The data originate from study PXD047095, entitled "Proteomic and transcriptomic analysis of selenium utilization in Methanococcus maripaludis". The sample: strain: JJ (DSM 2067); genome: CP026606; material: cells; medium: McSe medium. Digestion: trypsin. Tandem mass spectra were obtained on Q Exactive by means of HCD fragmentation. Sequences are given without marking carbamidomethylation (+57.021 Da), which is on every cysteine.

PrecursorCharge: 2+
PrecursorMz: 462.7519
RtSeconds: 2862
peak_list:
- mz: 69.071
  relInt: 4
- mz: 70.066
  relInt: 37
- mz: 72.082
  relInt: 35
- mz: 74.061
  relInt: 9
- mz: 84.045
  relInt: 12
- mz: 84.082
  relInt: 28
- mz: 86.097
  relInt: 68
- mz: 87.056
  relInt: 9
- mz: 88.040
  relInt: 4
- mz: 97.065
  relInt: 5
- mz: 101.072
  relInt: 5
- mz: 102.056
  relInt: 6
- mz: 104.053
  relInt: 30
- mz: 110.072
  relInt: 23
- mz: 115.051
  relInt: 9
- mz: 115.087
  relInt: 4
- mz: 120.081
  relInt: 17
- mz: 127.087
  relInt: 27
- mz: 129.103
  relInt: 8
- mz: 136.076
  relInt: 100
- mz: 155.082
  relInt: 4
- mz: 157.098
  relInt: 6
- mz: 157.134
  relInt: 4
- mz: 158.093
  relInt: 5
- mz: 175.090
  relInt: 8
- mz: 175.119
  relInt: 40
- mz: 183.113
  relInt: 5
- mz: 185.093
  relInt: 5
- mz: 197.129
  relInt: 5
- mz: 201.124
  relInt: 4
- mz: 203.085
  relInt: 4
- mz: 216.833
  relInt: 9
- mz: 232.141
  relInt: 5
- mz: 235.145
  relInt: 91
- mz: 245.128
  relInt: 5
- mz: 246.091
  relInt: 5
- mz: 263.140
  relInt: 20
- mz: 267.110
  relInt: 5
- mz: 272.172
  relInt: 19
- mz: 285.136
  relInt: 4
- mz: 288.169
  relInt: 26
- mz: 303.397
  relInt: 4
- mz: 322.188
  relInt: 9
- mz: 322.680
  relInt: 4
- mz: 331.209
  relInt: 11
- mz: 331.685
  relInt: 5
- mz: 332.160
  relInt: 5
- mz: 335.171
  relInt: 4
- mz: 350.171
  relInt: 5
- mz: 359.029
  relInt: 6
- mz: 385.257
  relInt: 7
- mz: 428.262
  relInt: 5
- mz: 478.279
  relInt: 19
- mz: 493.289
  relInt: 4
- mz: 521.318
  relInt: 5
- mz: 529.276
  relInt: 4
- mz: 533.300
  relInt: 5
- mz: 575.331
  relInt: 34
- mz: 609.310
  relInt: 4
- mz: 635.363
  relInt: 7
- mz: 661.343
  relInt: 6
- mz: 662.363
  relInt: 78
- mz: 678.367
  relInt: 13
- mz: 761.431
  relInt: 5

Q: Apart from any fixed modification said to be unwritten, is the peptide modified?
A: No, there is none to report.

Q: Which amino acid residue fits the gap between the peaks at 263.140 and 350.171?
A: The spacing comes out at 87.031. That corresponds to serine (S), residue mass 87.032.

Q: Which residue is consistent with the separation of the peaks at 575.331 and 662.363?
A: Subtraction gives 87.032, which matches the residue mass of serine (S) (87.032).

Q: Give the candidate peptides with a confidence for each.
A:
1. YVSPFVGR [almost certain]

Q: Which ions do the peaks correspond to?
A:
mz,ion
136.076,Imm-Y
235.145,a2
662.363,y6
175.119,y1
70.066,Imm-P
72.082,Imm-V
575.331,y5
288.169,y5^2
263.140,b2
478.279,y4
120.081,Imm-F
331.209,y3
129.103,internal VG-CO
157.098,internal VG
232.141,y2
761.431,y7
245.128,b2-H2O
331.685,y6^2
158.093,y1-NH3
185.093,internal SP
350.171,b3
332.160,b3-H2O
322.680,y6-H2O^2

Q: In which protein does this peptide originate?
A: Probable transaldolase (tal, Q6LXP1), residues 125 to 132.

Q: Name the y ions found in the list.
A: y1, y2, y3, y4, y5, y6 and y7.

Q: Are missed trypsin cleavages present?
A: It has none.